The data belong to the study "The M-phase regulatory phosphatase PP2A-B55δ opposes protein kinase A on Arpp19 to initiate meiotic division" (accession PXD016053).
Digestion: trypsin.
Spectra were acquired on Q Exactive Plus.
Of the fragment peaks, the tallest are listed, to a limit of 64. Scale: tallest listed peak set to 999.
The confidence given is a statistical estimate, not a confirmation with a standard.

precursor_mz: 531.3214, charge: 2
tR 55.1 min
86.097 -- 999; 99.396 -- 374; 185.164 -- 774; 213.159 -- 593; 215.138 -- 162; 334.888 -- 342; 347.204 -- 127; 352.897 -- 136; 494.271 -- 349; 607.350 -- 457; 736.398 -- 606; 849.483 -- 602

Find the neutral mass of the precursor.
The expression (m/z − 1.00728) × 2 evaluates to 1060.628 Da.

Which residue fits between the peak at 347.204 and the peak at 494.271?
A difference of 147.067 is observed; it matches phenylalanine (F), residue mass 147.068.

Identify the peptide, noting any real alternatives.
VLIEIFATR (prob. 0.99)

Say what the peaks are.
mz,ion
347.204,y3 +ATR
494.271,y4 +F
607.350,y5 +I
736.398,y6 +E
849.483,y7 +I
213.159,b2 +VL
185.164,a2
86.097,L/I immonium